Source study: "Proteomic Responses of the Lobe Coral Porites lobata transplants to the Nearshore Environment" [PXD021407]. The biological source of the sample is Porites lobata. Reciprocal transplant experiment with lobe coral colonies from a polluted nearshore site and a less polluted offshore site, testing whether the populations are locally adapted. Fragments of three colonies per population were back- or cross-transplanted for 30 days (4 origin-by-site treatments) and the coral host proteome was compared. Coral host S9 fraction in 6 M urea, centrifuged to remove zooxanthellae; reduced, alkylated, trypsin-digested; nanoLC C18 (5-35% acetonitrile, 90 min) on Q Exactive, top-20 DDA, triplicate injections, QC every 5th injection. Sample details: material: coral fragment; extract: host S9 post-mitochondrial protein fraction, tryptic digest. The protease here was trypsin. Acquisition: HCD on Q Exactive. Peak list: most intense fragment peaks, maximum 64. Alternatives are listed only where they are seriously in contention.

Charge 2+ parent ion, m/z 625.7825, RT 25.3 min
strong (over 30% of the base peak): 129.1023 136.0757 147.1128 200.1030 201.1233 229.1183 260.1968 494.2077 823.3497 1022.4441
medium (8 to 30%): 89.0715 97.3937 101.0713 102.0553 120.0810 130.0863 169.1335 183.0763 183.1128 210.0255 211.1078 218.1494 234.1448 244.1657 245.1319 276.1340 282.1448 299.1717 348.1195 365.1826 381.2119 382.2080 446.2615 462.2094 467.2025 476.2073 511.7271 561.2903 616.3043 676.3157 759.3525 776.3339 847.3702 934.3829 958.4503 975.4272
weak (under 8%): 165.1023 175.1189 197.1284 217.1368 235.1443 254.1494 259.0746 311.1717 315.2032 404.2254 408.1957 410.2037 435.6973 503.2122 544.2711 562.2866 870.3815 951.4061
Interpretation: EVAQM[Oxidation]DDGELK
Estimated probability: 99%
Mods: oxidation on M5; Precursor error: +0.7 ppm; Bond coverage: 8 of 10; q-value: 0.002; Species: Porites lobata
Annotation: 101.0713 Q immonium, 102.0553 a1, 129.1023 y1-H2O, 130.0863 y1-NH3, 147.1128 y1, 200.1030 internal AQ, 201.1233 a2, 211.1078 b2-H2O, 229.1183 b2, 260.1968 y2, 282.1448 b3-H2O, 299.1717 internal VAQ, 410.2037 b4-H2O, 446.2615 y4, 467.2025 y8-H2O 2+, 476.2073 y8 2+, 503.2122 y9-NH3 2+, 511.7271 y9 2+, 561.2903 y5, 676.3157 y6, 759.3525 y7-CH4SO, 823.3497 y7, 934.3829 y8-NH3, 951.4061 y8, 958.4503 y9-CH4SO, 1022.4441 y9